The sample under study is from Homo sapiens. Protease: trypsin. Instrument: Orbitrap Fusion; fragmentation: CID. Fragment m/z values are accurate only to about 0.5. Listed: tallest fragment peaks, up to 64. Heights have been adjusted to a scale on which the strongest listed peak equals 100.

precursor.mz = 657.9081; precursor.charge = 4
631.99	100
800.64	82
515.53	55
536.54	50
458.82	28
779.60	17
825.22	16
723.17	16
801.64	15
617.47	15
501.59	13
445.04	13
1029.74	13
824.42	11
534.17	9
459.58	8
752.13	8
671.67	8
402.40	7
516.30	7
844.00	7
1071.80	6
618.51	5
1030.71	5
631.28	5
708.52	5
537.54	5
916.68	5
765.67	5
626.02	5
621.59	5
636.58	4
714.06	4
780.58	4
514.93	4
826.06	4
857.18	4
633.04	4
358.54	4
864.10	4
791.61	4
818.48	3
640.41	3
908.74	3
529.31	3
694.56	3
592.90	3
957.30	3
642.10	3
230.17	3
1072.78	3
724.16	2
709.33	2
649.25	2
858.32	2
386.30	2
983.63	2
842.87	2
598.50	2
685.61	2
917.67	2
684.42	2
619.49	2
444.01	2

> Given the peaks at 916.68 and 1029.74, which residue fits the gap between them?
A difference of 113.06 is observed; it matches leucine or isoleucine (L/I), residue mass 113.08.

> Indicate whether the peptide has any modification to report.
Yes, this peptide has a TMT 6/10/11-plex tag on the N-terminus, a TMT 6/10/11-plex tag on K1, a TMT 6/10/11-plex tag on K13 and a TMT 6/10/11-plex tag on K17.

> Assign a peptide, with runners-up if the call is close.
(tmt)-K(tmt)ESLIPSSSGIPK(tmt)PGSK(tmt)
Confidence: 99%

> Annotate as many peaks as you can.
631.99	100 [none]
800.64	82 [y12^2]
515.53	55 [b5^2]
536.54	50 [y6^2]
458.82	28 [b4^2]
779.60	17 [b11^2]
825.22	16 [none]
723.17	16 [b10^2 or b15^3]
801.64	15 [none]
617.47	15 [y4]
501.59	13 [none]
445.04	13 [none]
1029.74	13 [b5]
824.42	11 [none]
534.17	9 [y12^3]
459.58	8 [none]
752.13	8 [none]
671.67	8 [none]
402.40	7 [none]
516.30	7 [none]
844.00	7 [none]
1071.80	6 [y6]
618.51	5 [y4 iso1]
1030.71	5 [b5 iso1]
631.28	5 [none]
708.52	5 [y10^2]
537.54	5 [none]
916.68	5 [b4]
765.67	5 [none]
626.02	5 [none]
621.59	5 [y8^2]
636.58	4 [none]
714.06	4 [none]
780.58	4 [none]
514.93	4 [none]
826.06	4 [none]
857.18	4 [y13^2]
633.04	4 [none]
358.54	4 [none]
864.10	4 [none]
791.61	4 [none]
818.48	3 [none]
640.41	3 [none]
908.74	3 [none]
529.31	3 [none]
694.56	3 [b9^2]
592.90	3 [none]
957.30	3 [y15^2]
642.10	3 [none]
230.17	3 [none]
1072.78	3 [y6 iso1]
724.16	2 [none]
709.33	2 [none]
649.25	2 [none]
858.32	2 [none]
386.30	2 [none]
983.63	2 [none]
842.87	2 [none]
598.50	2 [none]
685.61	2 [none]
917.67	2 [b4 iso1]
684.42	2 [none]
619.49	2 [none]
444.01	2 [none]

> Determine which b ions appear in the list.
b4, b5, b9 and b11.